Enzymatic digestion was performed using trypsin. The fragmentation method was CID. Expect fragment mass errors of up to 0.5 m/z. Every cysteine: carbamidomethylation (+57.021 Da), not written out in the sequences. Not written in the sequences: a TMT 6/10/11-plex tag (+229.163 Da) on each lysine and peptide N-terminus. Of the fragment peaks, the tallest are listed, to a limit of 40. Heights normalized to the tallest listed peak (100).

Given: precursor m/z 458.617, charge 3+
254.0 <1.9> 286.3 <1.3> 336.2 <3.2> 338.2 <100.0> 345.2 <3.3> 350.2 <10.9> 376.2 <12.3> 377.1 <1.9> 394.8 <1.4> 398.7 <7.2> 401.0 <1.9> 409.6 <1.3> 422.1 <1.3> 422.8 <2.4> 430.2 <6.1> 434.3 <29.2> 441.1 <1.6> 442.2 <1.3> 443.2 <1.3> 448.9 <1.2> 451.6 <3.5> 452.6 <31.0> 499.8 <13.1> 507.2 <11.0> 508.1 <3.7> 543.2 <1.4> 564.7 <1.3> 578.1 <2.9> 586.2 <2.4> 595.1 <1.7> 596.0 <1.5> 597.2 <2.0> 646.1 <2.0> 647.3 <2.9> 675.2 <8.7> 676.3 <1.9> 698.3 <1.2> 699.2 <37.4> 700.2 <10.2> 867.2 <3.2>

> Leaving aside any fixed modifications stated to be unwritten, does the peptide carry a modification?
Nope.

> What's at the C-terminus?
It is lysine (K).

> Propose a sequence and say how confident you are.
AVWLPAMK - 99%

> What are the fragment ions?
376.2	y1 +K
507.2	y2 +M
578.1	y3 +A
675.2	y4 +P
338.2	y4^2
586.2	b3 +AVW
699.2	b4 +L
350.2	b4^2
398.7	b5^2 +P
867.2	b6 +A
434.3	b6^2
499.8	b7^2 +M
452.6	parent-H2O^3
377.1	y1+i
508.1	y2+i
676.3	y4+i
700.2	b4+i

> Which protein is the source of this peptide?
AP-1 complex subunit beta-1 (Ap1b1, O35643), residues 718 to 725.

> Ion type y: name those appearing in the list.
y1, y2, y3 and y4.

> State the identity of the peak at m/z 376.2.
The signal at m/z 376.2 corresponds to y1, namely the last residue (K), charge 1+.

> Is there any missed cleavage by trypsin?
Missed sites: 0.